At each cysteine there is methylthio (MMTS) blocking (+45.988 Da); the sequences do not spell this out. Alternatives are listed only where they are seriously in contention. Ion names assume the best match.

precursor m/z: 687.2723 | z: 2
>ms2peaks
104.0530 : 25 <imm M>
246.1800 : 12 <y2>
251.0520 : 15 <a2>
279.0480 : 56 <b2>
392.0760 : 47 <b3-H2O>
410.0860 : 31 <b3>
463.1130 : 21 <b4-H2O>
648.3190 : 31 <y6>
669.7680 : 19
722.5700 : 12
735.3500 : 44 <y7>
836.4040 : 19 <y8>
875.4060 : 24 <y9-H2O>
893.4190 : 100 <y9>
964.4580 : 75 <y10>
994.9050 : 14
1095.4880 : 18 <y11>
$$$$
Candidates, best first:
- ECMAGTSGSEEVK, 0.99
PTMs: only the fixed ones
Formula: C52H88N14O23S3
Precursor error: -0.6 ppm
Intensity explained: 92%
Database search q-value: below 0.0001
Source protein: Kinectin (KTN1, Q86UP2)
Protein positions: 1104-1116

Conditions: The sample under study is from Homo sapiens. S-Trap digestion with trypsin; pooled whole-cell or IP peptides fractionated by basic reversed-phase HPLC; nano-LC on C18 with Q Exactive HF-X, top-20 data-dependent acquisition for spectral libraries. Sample details: strain: HEK293T; material: whole-cell lysate; extract: none (whole-cell digest); pool: Control-PEROXO and HA-PEROXO cells combined, high pH fractionated. Digestion of the proteins employed trypsin. These spectra were measured on Q Exactive HF-X.